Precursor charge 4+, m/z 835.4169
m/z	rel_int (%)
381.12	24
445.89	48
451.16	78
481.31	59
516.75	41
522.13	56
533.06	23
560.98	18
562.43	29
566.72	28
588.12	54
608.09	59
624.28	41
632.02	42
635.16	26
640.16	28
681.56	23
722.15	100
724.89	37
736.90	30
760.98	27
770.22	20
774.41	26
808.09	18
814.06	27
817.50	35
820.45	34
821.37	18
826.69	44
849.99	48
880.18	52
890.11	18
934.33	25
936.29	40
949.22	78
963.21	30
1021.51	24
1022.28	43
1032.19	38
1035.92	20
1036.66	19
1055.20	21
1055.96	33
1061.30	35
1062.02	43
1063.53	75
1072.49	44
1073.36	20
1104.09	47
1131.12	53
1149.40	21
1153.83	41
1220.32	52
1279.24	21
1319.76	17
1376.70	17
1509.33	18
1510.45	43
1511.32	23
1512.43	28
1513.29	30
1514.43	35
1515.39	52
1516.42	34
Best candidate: (+304.21)-GGNVEEAAYTGDGEHVNSDFLNGLHK(+304.21) (firm, 99%)
Calculated mass: 3337.6460 Da
Error: -2.3 ppm
Share of listed intensity explained: 30%
Backbone bonds with an ion: 13 of 25
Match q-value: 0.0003
Order not fixed by the main ion series: G1-N3, G11-H15, N17-D19, F20-G23
What each peak is:
381.12	b5(2+)
451.16	y1
533.06	b3
566.72	y7(2+)
588.12	y2
624.28	y14(3+) or y8(2+)
632.02	b4
681.56	y16(3+)
724.89	y10(2+)
760.98	b5
774.41	y11(2+)
890.11	b6
936.29	y14(2+) or y23(3+)
1022.28	y16(2+)
1032.19	b8
1072.49	y17(2+)
1104.09	b19(2+)
1153.83	y18(2+)
1319.76	b23(2+)

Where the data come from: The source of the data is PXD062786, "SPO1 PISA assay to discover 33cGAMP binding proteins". Sample species: Bacillus phage SPO1. Experimental condition: material: phage-infected cell lysate; extract: soluble protein after heat treatment (PISA); multiplexed conditions: buffer control, 3′3′-cGAMP 200 µM, 3′3′-cGG 200 µM; heat gradient 48–58 °C. The digest was prepared with trypsin. Precursors were fragmented using CID; instrument: Orbitrap Eclipse. Fragment m/z values are accurate only to about 0.5.